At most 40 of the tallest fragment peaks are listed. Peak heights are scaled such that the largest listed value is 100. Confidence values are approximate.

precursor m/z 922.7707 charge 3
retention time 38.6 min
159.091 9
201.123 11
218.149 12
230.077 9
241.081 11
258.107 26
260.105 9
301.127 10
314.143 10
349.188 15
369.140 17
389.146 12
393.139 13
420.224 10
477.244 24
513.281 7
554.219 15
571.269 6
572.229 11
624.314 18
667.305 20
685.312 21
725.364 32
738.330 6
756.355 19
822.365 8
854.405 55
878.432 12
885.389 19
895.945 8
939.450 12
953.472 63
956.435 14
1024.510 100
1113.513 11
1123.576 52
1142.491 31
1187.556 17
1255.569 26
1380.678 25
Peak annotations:
ion	m/z
y2	218.149
y3	349.188
y4	420.224
y5	477.244
y6	624.314
y7	725.364
y8	854.405
y9	953.472
y10	1024.510
y11	1123.576
y13	1380.678
b5	572.229
b6	685.312
b7	756.355
b8	885.389
b9	956.435
b11	1142.491
b12	1255.569
y2-17	201.123
b2-18	241.081
b3-18	369.140
b5-18	554.219
b6-18	667.305
int(EQ)	258.107
int(MQ)	260.105
int(QGQ)	314.143
int(MQE)	389.146
Proposed sequence: EEQGQIAEAADLMQEVAVETFGAMAK
Confidence: very high
Mods: none; Theoretical neutral mass: 2765.2888 Da; Cleavages seen: 18 of 25; Precursor neutral mass: 2765.290 Da; Stretches of unproven order: E1-Q5, A10-D11, Q14-E15, A25-K26

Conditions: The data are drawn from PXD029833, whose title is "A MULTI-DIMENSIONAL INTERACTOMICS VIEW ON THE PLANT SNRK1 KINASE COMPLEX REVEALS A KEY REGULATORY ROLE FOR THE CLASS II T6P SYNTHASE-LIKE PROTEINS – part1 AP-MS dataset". The sample analysed here came from Arabidopsis thaliana. The digestion used trypsin.